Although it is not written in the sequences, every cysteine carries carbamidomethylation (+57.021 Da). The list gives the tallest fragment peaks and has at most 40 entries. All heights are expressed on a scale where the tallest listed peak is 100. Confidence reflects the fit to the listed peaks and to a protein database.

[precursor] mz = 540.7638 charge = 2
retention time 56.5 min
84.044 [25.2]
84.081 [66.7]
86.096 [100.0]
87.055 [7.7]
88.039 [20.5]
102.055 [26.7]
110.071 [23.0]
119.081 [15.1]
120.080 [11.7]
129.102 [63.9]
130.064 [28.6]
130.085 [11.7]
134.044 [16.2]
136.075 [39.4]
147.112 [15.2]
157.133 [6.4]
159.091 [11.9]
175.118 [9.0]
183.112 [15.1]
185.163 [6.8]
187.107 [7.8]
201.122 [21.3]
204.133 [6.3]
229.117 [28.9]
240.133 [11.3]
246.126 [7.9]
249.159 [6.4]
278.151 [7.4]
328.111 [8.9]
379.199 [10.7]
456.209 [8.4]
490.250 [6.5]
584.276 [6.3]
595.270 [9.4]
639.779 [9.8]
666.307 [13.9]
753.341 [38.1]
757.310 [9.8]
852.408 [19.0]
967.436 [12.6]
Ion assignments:
m/z 147.112: y1+
m/z 278.151: y2+
m/z 379.199: y3+
m/z 595.270: y5+
m/z 666.307: y6+
m/z 753.341: y7+
m/z 852.408: y8+
m/z 967.436: y9+
m/z 229.117: b2+
m/z 129.102: y1-H2O+
m/z 130.085: y1-NH3+
m/z 201.122: a2+
m/z 84.081: imm(K-NH3)
m/z 86.096: imm(L/I)
m/z 88.039: imm(D)
Peptide: LDVSATDTMK (prob. 0.99)
Mods: none
Chemical formula: C44H77N11O18S
Calculated monoisotopic mass: 1079.5169 Da
Error: -3.5 ppm
Bonds covered: 8 of 9
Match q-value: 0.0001
Source protein: TROVE2 (MEDL_36959, A0A8S3ST50)
Residues: 436-445
Organism: Mytilus edulis
Residues the ladder does not order: T6-D7

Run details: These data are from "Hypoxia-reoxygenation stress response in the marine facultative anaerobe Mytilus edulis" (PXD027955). The sample was obtained from Mytilus edulis. Sample conditions: material: digestive gland mitochondria; extract: phosphoprotein enrichment; treatment: normoxic control. The peptides result from digestion with trypsin. Source instrument: Q Exactive.